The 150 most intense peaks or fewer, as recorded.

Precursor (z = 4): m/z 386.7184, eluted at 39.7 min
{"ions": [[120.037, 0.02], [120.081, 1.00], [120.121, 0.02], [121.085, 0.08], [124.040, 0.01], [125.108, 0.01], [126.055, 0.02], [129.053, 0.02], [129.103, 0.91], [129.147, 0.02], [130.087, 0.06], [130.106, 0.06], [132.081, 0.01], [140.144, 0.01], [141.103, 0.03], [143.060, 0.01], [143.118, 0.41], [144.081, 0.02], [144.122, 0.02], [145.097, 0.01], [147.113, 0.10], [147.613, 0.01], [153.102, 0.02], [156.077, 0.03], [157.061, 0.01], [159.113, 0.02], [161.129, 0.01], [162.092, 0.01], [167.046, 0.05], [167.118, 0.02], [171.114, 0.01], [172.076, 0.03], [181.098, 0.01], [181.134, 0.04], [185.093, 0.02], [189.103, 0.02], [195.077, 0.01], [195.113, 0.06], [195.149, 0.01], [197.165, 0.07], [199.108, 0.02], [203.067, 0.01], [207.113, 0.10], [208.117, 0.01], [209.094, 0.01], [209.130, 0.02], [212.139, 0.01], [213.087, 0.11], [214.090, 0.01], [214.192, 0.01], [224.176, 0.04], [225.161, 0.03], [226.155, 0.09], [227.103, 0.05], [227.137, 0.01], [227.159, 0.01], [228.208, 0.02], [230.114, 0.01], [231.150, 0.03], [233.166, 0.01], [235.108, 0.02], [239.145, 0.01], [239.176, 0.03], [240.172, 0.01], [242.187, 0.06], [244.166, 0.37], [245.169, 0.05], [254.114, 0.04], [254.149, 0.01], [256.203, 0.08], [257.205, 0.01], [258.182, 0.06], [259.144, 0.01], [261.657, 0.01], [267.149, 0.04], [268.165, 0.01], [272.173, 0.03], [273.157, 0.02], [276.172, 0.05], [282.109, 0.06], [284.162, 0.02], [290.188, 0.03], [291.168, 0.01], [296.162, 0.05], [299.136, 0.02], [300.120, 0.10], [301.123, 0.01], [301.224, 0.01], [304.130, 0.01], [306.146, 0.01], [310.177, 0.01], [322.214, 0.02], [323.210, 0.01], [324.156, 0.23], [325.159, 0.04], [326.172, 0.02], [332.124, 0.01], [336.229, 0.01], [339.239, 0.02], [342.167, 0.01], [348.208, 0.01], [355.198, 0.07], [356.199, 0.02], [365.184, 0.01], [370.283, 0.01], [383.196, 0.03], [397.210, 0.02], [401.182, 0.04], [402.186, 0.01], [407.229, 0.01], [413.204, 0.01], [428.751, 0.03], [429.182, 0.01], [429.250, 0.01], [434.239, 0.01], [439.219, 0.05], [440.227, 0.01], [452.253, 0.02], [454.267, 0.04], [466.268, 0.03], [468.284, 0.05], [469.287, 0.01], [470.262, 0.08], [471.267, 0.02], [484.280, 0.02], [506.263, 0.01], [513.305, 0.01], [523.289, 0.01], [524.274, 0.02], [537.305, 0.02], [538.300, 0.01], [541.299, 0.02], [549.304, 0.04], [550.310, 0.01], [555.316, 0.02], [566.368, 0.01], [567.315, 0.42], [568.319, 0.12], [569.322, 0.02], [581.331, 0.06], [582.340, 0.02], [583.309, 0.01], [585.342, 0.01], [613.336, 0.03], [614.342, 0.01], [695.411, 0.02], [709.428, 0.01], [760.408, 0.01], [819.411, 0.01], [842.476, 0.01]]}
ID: unknown
Precursor neutral mass: 1542.844 Da

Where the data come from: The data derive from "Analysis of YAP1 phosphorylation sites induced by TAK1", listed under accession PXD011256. Organism of origin: Homo sapiens. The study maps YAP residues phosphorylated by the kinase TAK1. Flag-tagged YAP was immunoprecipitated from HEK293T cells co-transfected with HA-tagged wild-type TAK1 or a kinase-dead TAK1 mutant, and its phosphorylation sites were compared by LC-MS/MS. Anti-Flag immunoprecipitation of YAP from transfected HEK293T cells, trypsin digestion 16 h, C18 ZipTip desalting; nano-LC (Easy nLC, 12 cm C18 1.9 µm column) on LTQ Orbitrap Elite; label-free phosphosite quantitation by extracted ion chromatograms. Sample conditions: strain: HEK293T; material: cells; genotype: Flag-YAP with HA-TAK1 kinase-dead overexpression; extract: anti-Flag immunoprecipitate (YAP). The proteins underwent trypsin digestion. MS2 spectra: HCD, acquired on LTQ Orbitrap Elite.